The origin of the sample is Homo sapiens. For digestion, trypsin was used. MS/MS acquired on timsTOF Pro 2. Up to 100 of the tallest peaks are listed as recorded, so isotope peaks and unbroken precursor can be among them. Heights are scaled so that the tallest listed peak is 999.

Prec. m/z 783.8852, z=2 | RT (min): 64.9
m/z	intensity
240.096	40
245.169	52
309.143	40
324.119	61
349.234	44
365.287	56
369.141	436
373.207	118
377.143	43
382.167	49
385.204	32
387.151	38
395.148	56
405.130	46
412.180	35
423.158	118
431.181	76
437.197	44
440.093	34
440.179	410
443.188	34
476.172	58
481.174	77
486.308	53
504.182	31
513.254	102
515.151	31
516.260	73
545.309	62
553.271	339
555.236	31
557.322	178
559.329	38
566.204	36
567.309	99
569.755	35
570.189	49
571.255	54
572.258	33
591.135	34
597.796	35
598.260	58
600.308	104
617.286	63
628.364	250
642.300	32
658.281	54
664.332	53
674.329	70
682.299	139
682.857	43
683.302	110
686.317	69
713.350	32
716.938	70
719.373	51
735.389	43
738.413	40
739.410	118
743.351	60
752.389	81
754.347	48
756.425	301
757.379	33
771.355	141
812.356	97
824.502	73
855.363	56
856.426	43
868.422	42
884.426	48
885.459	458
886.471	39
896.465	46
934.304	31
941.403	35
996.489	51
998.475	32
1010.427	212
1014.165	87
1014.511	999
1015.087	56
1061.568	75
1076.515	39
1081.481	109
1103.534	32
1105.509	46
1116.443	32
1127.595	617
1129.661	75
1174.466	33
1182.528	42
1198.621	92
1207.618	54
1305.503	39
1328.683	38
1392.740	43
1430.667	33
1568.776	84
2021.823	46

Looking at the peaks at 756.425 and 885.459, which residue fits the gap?
Gap of 129.034 observed, consistent with residue mass 129.043 for glutamate (E).

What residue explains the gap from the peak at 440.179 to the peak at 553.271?
Observed difference: 113.092. Matching residue: leucine or isoleucine (L/I). Residue mass: 113.084.

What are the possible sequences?
[Gln->pyro-Glu]-QQEALEEQAALEPK
Estimated probability: 99%

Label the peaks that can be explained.
b2 240.10, b3 369.14, y3 373.21, internal AALE 385.20, internal EEQ 387.15, a4 412.18, b4-NH3 423.16, b4 440.18, b5 553.27, y5 557.32, y6 628.36, y12 2+ 664.33, b6 682.30, b6 13C 683.30, y13-H2O 2+ 719.37, y7-H2O 738.41, y7-NH3 739.41, y7 756.43, y8-NH3 868.42, y8 885.46, y9-H2O 996.49, b9 1010.43, y9 1014.51, b10 1081.48, y10 1127.60, y11 1198.62

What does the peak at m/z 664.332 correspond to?
At m/z 664.332: y12 2+, corresponding to the last 12 residues (EALEEQAALEPK), charge 2+.

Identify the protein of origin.
CDK5 regulatory subunit-associated protein 3 (CDK5RAP3, Q96JB5), residues 458 to 471.

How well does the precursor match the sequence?
Taking 783.8859 as the calculated m/z, the error equals -0.9 ppm.